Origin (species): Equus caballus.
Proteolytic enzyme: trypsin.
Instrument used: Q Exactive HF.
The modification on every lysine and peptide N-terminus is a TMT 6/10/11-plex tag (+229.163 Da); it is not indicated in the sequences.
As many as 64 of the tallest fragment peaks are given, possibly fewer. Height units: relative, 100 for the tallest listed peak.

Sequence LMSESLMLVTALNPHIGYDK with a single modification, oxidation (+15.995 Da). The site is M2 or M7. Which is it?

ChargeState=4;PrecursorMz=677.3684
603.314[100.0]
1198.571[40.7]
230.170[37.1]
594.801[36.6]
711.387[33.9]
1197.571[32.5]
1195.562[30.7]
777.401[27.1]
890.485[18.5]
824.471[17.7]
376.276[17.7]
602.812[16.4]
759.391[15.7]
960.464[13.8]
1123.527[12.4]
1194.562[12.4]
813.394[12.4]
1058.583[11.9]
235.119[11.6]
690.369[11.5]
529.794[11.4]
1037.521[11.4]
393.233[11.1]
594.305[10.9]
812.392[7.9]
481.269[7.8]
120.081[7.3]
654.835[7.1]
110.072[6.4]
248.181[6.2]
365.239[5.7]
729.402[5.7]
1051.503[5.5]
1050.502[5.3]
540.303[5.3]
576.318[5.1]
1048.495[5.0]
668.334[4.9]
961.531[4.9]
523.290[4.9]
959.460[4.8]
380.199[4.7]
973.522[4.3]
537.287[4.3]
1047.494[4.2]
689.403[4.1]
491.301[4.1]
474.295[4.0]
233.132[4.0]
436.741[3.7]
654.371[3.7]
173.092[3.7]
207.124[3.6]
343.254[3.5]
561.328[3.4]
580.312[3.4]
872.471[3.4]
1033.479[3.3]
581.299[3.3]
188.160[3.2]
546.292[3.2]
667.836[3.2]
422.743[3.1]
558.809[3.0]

The location is M7: LMSESLM[Oxidation]LVTALNPHIGYDK. The site that agrees with b4 at 690.369, b5 at 777.401 and b6 at 890.485 is M7 and not M2.

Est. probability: 99%
Matched peaks: y1 376.276, y2 491.301, y3 654.371, y4 711.387, y5 824.471, y6 961.531, y6++ 481.269, y7 1058.583, y7++ 529.794, y11++ 729.402, y17++++ 537.287, b1 343.254, b2 474.295, b3 561.328, b4 690.369, b5 777.401, b6 890.485, b7 1037.521, b5-H2O 759.391, b6-H2O 872.471, b7-CH4SO 973.522, imm. H 110.072, cleaved tag 230.170